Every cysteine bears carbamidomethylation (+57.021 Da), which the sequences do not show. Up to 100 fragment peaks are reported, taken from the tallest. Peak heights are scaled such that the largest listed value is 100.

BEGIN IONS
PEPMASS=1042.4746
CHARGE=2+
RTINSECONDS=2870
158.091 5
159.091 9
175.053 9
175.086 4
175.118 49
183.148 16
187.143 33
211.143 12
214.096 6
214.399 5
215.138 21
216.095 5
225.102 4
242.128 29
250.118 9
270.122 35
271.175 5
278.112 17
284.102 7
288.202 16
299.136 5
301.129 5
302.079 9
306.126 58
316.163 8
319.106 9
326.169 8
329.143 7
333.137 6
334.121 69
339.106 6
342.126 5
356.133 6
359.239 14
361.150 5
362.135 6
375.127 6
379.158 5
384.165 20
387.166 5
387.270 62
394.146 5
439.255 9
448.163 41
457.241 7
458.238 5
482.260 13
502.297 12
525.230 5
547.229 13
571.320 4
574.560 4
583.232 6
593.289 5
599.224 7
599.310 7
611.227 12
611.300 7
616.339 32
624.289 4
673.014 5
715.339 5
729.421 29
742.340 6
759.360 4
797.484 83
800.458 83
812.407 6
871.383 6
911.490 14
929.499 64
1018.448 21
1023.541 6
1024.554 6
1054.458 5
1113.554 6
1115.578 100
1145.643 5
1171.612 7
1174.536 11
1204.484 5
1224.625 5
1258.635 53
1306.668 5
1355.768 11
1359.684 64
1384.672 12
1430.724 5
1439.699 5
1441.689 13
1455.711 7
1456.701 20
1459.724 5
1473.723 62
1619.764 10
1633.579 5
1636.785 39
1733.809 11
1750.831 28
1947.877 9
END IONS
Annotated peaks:
1115.578  y9
800.458  y7
334.121  b2
929.499  y8
1359.684  y11
1473.723  y12
387.270  y3
306.126  a2
1258.635  y10
175.118  y1
448.163  b3
1636.785  y13
616.339  y5
729.421  y6
1750.831  y14
1456.701  y12-NH3
278.112  internal NY
288.202  y2
911.490  y8-H2O
502.297  y4
611.227  b4
1733.809  y14-NH3
1619.764  y13-NH3
250.118  internal NY-CO
159.091  immonium W
1455.711  y12-H2O
599.310  y5-NH3
329.143  internal NDV
583.232  a4
271.175  y2-NH3
158.091  y1-NH3
216.095  internal NT
387.166  internal WEA
379.158  internal YNT
361.150  internal YNT-H2O
Candidate peptides:
1. MW[Oxidation]NYNTE[Methyl]WEALNDVLR: low, 50%
2. M[Oxidation]WNYNTE[Methyl]WEALNDVLR: low, 40%
The peaks do not settle the modification site.
Organism: Flavobacterium johnsoniae
Precursor neutral mass: 2082.935 Da

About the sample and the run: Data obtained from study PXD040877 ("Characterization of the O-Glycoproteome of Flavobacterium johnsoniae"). Sampled organism(s): Flavobacterium johnsoniae UW101. Proteins were subjected to digestion with trypsin. Spectrometer: Orbitrap Fusion Lumos.